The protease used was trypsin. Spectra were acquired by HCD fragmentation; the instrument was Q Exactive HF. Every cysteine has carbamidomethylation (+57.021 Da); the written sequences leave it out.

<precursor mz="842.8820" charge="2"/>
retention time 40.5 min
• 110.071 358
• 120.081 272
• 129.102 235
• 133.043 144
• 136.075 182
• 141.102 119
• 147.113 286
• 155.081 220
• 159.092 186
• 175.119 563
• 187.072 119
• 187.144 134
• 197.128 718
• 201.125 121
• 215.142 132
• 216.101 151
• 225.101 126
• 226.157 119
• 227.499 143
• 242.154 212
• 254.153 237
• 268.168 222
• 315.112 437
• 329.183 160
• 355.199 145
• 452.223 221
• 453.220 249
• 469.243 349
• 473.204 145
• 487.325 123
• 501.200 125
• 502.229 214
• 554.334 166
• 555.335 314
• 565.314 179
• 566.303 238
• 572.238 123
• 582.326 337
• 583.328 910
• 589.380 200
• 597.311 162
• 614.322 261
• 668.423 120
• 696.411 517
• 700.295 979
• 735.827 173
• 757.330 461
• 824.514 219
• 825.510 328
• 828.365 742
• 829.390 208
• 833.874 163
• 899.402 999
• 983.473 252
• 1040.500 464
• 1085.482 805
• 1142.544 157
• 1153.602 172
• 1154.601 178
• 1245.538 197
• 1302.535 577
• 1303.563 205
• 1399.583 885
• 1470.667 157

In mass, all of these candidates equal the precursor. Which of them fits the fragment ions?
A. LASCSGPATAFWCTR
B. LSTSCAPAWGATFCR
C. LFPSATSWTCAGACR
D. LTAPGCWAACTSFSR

Answer: D

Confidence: firm
Peak labels:
- immonium F, 120.081
- immonium C(cam), 133.043
- int PG, 155.081
- immonium W, 159.092
- y1, 175.119
- a2, 187.144
- b2-H2O, 197.128
- b2, 215.142
- b3-H2O, 268.168
- int PGC, 315.112
- y12^2, 700.295
- y13^2, 735.827
- y6, 757.330
- y7, 828.365
- prec-H2O^2, 833.874
- y8, 899.402
- y9, 1085.482
- y11, 1302.535
- y12, 1399.583